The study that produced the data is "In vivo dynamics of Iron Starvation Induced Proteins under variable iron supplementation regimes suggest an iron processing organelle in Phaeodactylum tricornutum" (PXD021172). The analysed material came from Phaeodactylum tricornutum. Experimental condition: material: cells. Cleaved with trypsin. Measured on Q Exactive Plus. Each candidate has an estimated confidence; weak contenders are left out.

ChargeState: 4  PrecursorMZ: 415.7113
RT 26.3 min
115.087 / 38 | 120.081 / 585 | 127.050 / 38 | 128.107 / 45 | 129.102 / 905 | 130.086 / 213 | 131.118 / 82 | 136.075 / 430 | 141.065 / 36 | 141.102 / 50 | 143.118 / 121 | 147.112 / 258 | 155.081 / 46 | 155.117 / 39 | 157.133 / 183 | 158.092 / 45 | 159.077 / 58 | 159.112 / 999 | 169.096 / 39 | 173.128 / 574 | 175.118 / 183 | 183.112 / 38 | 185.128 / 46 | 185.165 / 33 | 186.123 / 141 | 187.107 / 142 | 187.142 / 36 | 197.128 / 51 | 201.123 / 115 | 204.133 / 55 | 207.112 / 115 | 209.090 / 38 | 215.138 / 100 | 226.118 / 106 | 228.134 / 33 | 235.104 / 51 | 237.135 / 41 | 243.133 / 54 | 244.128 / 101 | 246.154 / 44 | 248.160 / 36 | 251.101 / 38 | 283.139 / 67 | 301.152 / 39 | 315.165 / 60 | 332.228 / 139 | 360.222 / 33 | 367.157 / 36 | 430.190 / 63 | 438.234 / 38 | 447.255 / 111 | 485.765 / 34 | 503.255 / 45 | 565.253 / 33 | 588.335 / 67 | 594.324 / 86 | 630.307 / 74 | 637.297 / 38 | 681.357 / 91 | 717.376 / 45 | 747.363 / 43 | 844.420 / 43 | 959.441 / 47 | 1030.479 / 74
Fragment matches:
mz,ion
147.112,y1 +K
332.228,y3 +GK
447.255,y4 +D
594.324,y5 +F
681.357,y6 +S
844.420,y7 +Y
959.441,y8 +D
1030.479,y9 +A
637.297,y11++ +DK
187.107,b2 +SV
129.102,y1-H2O
130.086,y1-NH3
169.096,b2-H2O
159.112,a2
173.128,internal SI-CO
183.112,internal SI-H2O
186.123,internal GK
201.123,internal SI
244.128,internal DK
251.101,internal YS
301.152,internal DGK
315.165,internal DKA
430.190,internal DKAD
120.081,immonium F
136.075,immonium Y
Suggested sequence: SVSIDKADYSFDGKK
Probability: 99%
Alternative assignments: n/a
Modified residues: none
Calculated monoisotopic mass: 1658.8152 Da
Precursor mass error: +0.6 ppm
Intensity explained: 70%
Backbone bonds with an ion: 10 of 14
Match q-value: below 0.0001
Protein match: Uncharacterized protein (PHATRDRAFT_46084, B7G003)
Protein positions: 295-309
Protein's organism: Phaeodactylum tricornutum
Precursor neutral mass: 1658.816 Da